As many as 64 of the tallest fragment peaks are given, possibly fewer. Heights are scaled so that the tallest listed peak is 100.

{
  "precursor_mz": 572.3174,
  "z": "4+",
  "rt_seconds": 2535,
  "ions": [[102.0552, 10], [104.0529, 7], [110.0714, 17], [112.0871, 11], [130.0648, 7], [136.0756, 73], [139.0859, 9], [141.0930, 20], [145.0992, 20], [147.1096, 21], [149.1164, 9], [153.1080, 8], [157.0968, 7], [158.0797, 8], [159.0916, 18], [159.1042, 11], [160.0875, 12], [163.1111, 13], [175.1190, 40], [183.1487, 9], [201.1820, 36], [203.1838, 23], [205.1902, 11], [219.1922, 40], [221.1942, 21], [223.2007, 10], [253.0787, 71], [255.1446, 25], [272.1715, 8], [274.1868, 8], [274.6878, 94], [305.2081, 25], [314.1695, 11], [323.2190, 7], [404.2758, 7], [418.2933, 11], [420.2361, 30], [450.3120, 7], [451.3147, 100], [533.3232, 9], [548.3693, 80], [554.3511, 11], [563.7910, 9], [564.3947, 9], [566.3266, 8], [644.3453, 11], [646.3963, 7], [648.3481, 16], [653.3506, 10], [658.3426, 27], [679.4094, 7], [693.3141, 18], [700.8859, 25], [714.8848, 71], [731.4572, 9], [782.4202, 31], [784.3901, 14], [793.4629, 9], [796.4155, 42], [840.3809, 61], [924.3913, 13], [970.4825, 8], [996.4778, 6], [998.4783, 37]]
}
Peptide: (itraq8)-DIDGEERPVLYFPK(itraq8) (very strong)
PTMs: an iTRAQ 8-plex tag on the N-terminus and an iTRAQ 8-plex tag on K14; Precursor error: -4.9 ppm; Order taken from the database: G4-V9
Annotation:
ion	m/z
immonium E	102.0552
immonium R-NH3	112.0871
immonium Y	136.0756
y2++	274.6878
b1	420.2361
y1	451.3147
b2	533.3232
y2	548.3693
b3	648.3481
b9++	658.3426
b10++	714.8848
b11++	796.4155

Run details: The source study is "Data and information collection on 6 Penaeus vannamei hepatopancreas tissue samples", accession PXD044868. Source species: Penaeus vannamei. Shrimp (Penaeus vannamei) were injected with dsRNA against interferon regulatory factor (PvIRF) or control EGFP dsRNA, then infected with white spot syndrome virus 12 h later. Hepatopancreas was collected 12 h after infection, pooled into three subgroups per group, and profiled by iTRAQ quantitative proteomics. The proteins were cleaved with trypsin. The instrument in this experiment was Q Exactive HF.